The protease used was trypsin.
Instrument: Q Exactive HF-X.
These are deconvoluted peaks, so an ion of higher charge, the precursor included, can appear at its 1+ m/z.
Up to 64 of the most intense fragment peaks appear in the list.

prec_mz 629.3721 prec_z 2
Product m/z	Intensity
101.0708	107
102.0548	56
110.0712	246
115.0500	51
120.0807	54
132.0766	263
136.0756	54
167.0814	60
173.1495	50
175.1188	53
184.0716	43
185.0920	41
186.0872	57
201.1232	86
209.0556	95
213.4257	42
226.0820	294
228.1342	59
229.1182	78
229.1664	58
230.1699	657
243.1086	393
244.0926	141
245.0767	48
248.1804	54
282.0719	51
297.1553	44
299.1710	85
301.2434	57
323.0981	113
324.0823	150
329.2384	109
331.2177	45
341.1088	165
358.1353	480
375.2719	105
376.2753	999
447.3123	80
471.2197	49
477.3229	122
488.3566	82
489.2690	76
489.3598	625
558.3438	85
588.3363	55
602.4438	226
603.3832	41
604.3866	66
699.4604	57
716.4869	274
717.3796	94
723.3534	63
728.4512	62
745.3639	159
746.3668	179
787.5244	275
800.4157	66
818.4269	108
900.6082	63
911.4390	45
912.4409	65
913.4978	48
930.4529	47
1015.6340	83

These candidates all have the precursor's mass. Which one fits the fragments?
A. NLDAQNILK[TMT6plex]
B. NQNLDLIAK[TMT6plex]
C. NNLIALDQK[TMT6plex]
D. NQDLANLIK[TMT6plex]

D, sequence NQDLANLIK[TMT6plex]. Matching the b and y ions to the spectrum gives 5 for A, 4 for B, 1 for C and 10 for D.

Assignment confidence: 0.99
Peaks accounted for: {"y(1)": 376.2753, "y(2)": 489.3598, "y(3)": 602.4438, "y(4)": 716.4869, "y(5)": 787.5244, "y(6)": 900.6082, "y(7)": 1015.6340, "b(2)": 243.1086, "b(3)": 358.1353, "b(4)": 471.2197, "y(4)-NH3": 699.4604, "b(2)-NH3": 226.0820, "b(3)-NH3": 341.1088, "int(AN)": 186.0872, "int(DL-CO)": 201.1232, "int(NL)": 228.1342, "int(DL)": 229.1182, "int(QD)": 244.0926, "int(LAN)": 299.1710, "imm Q": 101.0708, "whole tag": 230.1699}